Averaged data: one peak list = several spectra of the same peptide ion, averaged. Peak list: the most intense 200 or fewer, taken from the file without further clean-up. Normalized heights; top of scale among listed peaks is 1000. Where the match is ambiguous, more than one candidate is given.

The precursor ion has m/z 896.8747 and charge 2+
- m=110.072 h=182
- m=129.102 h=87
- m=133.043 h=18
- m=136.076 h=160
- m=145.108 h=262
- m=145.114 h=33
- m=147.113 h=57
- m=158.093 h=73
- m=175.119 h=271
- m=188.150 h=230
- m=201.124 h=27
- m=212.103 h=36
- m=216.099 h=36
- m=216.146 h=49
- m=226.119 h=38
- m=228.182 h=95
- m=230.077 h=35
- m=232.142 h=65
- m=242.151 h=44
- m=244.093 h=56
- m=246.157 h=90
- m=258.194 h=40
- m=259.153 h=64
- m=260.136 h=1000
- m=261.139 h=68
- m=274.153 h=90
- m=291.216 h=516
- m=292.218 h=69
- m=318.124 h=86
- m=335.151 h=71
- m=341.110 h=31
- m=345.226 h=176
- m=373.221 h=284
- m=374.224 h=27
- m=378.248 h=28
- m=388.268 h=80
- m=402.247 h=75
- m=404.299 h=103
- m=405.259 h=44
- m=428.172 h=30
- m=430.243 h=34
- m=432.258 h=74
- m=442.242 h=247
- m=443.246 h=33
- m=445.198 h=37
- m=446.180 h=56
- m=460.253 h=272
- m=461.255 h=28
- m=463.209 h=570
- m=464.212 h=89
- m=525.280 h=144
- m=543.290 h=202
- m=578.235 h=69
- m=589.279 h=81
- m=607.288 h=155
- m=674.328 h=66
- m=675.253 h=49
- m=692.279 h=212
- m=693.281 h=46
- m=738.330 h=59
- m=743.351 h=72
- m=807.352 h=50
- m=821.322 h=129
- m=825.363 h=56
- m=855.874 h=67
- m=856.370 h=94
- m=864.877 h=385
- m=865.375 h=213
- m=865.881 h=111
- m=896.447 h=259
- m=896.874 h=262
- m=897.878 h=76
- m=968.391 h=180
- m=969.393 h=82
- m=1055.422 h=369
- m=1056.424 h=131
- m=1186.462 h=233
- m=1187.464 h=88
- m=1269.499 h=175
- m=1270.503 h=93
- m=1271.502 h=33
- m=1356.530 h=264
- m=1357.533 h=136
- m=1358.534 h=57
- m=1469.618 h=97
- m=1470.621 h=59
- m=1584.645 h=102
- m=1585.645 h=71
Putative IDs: {"(itraq4)-DISM(ox)MSFENDQC(cam)R": 0.99}
Chemical formula: C68[13C]3H113N20[15N]O27S3 | Calculated monoisotopic mass: 1791.7348 Da | Intensity explained: 72%
Labelled peaks: 175.119 = y1, 335.151 = y2, 463.209 = y3, 578.235 = y4, 692.279 = y5, 821.322 = y6, 968.391 = y7, 1055.422 = y8, 1186.462 = y9, 260.136 = b1, 373.221 = b2, 460.253 = b3, 607.288 = b4, 738.330 = b5, 825.363 = b6, 158.093 = y1-NH3, 318.124 = y2-NH3, 445.198 = y3-H2O, 446.180 = y3-NH3, 675.253 = y5-NH3, 1269.499 = y10-CH4SO, 1356.530 = y11-CH4SO, 1469.618 = y12-CH4SO, 442.242 = b3-H2O, 543.290 = b4-CH4SO, 589.279 = b4-H2O, 674.328 = b5-CH4SO, 807.352 = b6-H2O, 232.142 = a1, 345.226 = a2, 432.258 = a3, 864.877 = precursor-CH4SO++, 896.874 = precursor++, 201.124 = int IS, 216.099 = int EN-CO, 230.077 = int ND, 244.093 = int EN, 133.043 = immonium C(cam), 145.108 = cleaved tag, 261.139 = b1 13C, 374.224 = b2 13C, 443.246 = b3-H2O 13C, 461.255 = b3 13C, 464.212 = y3 13C, 693.281 = y5 13C, 865.375 = precursor-CH4SO++ 13C, 865.881 = precursor-CH4SO++ 13C2, 969.393 = y7 13C, 1056.424 = y8 13C, 1187.464 = y9 13C, 1270.503 = y10-CH4SO 13C, 1271.502 = y10-CH4SO 13C2, 1357.533 = y11-CH4SO 13C, 1358.534 = y11-CH4SO 13C2, 1470.621 = y12-CH4SO 13C

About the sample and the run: Organism: Plasmodium falciparum. Precursor fragmentation: HCD.